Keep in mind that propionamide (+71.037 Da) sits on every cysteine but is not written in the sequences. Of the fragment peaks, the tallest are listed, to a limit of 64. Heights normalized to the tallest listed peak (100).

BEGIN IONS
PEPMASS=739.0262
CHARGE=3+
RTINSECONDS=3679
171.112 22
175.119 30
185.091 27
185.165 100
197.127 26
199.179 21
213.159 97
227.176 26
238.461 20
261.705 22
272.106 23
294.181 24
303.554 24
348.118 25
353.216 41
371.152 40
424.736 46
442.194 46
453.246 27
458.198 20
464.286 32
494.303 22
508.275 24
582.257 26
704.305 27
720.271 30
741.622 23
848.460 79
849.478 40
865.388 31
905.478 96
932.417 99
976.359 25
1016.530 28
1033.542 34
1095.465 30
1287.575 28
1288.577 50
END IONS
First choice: KADSCQLDYSQGPCLGLFK [probable]
Precursor mass error: +5.3 ppm; Cleavages seen: 8 of 18; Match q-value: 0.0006
Ions assigned: y2 = 294.181 | y7^2 = 424.736 | y8^2 = 453.246 | b8-NH3^2 = 458.198 | y4 = 464.286 | b6 = 704.305 | y7 = 848.460 | y8 = 905.478 | b8 = 932.417 | y9-NH3 = 1016.530 | y9 = 1033.542 | b9 = 1095.465

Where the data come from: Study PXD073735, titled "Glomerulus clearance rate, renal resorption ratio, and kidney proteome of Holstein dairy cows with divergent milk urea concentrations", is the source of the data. This sample is of Bos taurus origin. Sample details: strain: German Holstein; material: kidney cortex and medulla; medium: total mixed ration, 15% crude protein. Protein digestion was performed with trypsin. Instrument of acquisition: Q Exactive HF.